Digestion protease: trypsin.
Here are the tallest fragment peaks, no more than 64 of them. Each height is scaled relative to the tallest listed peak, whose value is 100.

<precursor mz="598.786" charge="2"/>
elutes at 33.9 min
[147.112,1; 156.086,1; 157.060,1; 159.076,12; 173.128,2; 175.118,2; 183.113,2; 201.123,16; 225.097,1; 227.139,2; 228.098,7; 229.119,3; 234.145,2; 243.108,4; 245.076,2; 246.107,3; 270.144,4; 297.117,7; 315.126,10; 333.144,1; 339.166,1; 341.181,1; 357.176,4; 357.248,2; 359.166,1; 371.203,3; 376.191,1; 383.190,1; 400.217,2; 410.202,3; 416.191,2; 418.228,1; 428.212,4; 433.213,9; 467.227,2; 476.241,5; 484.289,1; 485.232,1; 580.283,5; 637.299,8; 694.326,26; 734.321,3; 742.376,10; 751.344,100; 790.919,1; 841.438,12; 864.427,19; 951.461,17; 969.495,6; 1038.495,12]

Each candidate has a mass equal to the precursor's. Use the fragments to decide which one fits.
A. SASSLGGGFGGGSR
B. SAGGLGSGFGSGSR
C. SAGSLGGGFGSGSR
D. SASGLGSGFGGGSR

SASSLGGGFGGGSR, labeled A. In terms of matched b and y ions, the counts are 14 for A, 3 for B, 3 for C and 10 for D.

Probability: 99%
Fragment matches: 175.118 [y1], 376.191 [y4], 433.213 [y5], 580.283 [y6], 637.299 [y7], 694.326 [y8], 751.344 [y9], 864.427 [y10], 951.461 [y11], 476.241 [y11 2+], 1038.495 [y12], 159.076 [b2], 246.107 [b3], 333.144 [b4], 359.166 [y4-NH3], 416.191 [y5-NH3], 734.321 [y9-NH3], 467.227 [y11-H2O 2+], 228.098 [b3-H2O], 315.126 [b4-H2O], 428.212 [b5-H2O], 485.232 [b6-H2O], 173.128 [int SL-CO], 183.113 [int SL-H2O], 201.123 [int SL]